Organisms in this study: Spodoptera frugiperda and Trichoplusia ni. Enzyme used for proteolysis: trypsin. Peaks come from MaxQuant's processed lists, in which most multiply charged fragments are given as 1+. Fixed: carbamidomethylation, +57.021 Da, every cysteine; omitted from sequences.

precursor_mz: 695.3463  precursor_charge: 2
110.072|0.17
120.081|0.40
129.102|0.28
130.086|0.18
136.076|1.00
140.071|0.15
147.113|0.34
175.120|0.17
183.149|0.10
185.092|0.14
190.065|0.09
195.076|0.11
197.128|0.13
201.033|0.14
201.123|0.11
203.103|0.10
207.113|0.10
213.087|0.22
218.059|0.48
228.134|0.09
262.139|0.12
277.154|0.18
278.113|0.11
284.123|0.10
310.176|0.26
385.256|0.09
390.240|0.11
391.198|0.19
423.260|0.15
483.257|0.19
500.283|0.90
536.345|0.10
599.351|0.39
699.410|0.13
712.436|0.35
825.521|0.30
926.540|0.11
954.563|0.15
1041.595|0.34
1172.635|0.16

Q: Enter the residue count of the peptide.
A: Number of residues: 12.

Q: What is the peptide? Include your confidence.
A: GCMSELLVPLRD
Conf.: secure, 99%
Runners-up: nothing close

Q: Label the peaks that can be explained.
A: 190.065 = a2+, 218.059 = b2+, 483.257 = y4-NH3+, 500.283 = y4+, 599.351 = y5+, 712.436 = y6+, 825.521 = y7+, 954.563 = y8+, 1041.595 = y9+, 1172.635 = y10+

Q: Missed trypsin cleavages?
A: 1 found, after R11.

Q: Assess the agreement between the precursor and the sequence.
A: The calculated m/z equals 695.3469; accordingly, the error equals -0.8 ppm.